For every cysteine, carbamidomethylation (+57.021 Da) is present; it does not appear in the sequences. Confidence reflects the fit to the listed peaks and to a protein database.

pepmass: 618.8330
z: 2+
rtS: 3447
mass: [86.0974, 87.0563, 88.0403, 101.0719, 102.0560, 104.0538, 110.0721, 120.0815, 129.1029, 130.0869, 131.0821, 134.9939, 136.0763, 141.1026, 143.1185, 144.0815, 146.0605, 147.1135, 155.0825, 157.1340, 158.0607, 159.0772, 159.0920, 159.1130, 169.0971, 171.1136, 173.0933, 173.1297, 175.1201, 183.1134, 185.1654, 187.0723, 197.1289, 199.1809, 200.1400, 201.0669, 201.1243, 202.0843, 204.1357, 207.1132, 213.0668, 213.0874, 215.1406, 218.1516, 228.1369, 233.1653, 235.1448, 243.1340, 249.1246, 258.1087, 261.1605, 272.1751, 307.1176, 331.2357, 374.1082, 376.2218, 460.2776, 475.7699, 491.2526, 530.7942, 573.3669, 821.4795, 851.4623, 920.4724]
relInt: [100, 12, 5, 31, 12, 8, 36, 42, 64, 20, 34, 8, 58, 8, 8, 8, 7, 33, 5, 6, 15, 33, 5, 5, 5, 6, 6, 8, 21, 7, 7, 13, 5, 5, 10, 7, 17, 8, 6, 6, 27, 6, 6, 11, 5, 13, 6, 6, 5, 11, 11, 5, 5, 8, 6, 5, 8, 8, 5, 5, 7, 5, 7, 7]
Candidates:
- SAQETFIEIAK [99%]
Monoisotopic mass: 1235.6398 Da | Precursor error: +9.4 ppm | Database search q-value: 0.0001 | From protein: Thymidylate kinase (tmk, Q1PY20) | Protein positions: 189-199 | Neutral mass: 1235.651 Da
Ion assignments: immonium L/I = 86.0974, y1-H2O = 129.1029, immonium F = 120.0815, a2 = 131.0821, y1 = 147.1135, b2 = 159.0772, immonium Q = 101.0719, y1-NH3 = 130.0869, y2-NH3 = 201.1243, immonium E = 102.0560, y2 = 218.1516, y2-H2O = 200.1400, y4 = 460.2776, y3 = 331.2357, y8++ = 475.7699, y5 = 573.3669, y7 = 821.4795, y9-H2O++ = 530.7942, int(ETFI) = 491.2526

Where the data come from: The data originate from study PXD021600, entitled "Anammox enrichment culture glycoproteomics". Species in the dataset: Candidatus Kuenenia stuttgartensis and Candidatus Brocadia sapporoensis. Sample details: material: enrichment culture biomass. The proteins had been digested by trypsin. The mass spectrometer used was Q Exactive, with HCD as the fragmentation method.